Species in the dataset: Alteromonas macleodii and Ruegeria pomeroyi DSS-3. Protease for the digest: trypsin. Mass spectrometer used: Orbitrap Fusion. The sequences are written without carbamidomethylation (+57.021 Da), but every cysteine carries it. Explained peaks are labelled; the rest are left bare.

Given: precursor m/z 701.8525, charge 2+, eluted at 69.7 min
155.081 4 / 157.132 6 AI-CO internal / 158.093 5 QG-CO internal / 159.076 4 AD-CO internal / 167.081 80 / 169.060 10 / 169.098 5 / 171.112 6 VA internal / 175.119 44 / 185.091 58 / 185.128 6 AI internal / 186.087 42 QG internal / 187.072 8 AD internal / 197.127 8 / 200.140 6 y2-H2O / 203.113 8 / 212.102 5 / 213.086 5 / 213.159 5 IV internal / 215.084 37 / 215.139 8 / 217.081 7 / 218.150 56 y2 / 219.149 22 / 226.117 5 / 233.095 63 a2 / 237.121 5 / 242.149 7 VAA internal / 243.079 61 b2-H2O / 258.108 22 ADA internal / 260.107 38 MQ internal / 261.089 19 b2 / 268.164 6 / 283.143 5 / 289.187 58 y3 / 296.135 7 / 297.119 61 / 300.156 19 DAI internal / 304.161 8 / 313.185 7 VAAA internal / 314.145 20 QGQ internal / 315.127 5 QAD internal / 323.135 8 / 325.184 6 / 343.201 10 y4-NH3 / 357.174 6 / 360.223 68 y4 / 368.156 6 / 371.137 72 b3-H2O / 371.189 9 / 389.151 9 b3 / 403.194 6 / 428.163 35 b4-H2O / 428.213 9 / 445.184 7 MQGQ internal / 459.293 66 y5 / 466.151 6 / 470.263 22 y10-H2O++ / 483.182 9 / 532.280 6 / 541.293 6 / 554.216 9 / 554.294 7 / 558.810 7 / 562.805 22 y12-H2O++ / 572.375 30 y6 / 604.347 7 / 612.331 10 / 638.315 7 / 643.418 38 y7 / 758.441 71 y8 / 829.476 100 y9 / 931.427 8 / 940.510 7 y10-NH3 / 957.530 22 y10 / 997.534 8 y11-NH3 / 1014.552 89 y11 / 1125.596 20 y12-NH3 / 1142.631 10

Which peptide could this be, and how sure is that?
EMQGQADAIVAAAK (confident)

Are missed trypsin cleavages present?
The peptide contains none.

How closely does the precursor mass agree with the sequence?
Against the calculated m/z of 701.8534, the error is -1.3 ppm.